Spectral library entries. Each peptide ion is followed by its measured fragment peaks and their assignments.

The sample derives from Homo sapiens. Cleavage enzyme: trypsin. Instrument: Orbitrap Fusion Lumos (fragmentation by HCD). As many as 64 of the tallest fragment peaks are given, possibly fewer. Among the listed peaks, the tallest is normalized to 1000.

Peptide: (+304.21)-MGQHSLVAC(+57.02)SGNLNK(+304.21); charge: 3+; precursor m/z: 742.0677
m/z 451.3206: 1000 "y1"
m/z 178.4064: 875
m/z 564.4049: 602
m/z 423.2170: 513 "b5++"
m/z 414.2117: 326 "b5-H2O++"
m/z 1084.4561: 294
m/z 470.7538: 275 "b6-H2O++"
m/z 1083.4534: 267
m/z 433.2736: 229
m/z 479.7595: 222 "b6++"
m/z 621.3361: 205 "b3"
m/z 379.7007: 198 "b4++"
m/z 565.3638: 193 "y2"
m/z 727.4686: 158
m/z 1026.4319: 158
m/z 529.2935: 157 "b7++"
m/z 593.3044: 151
m/z 753.3355: 138
m/z 1183.5258: 135
m/z 305.2143: 111 "whole tag"
m/z 841.5120: 109
m/z 230.1701: 103
m/z 136.0757: 102
m/z 542.7316: 102
m/z 388.2881: 101
m/z 1323.7314: 97
m/z 409.2195: 96
m/z 542.2302: 91
m/z 810.3566: 90
m/z 1182.5232: 88
m/z 110.0713: 88 "immonium H"
m/z 911.4054: 85
m/z 533.2250: 83
m/z 936.5449: 82 "y6"
m/z 1322.7347: 80
m/z 1167.6136: 79 "y8"
m/z 678.4479: 72 "y3"
m/z 456.2061: 68
m/z 465.7617: 68
m/z 849.5126: 64 "y5"
m/z 365.7029: 64
m/z 1328.7531: 62
m/z 250.1184: 59
m/z 913.5537: 58
m/z 178.4128: 57
m/z 565.3121: 57 "b8++ iso1"
m/z 758.3954: 56 "b4"
m/z 1327.7454: 56
m/z 912.5486: 55
m/z 297.1190: 55
m/z 360.1773: 53
m/z 564.8126: 53 "b8++"
m/z 1096.5748: 52 "y7"
m/z 895.5234: 51
m/z 1312.5674: 49
m/z 830.8579: 49
m/z 1041.5923: 49
m/z 456.7566: 48
m/z 1155.5315: 46
m/z 511.7137: 45
m/z 183.0763: 45
m/z 505.2152: 44
m/z 331.1249: 43
m/z 233.1801: 43
Est. probability: 99%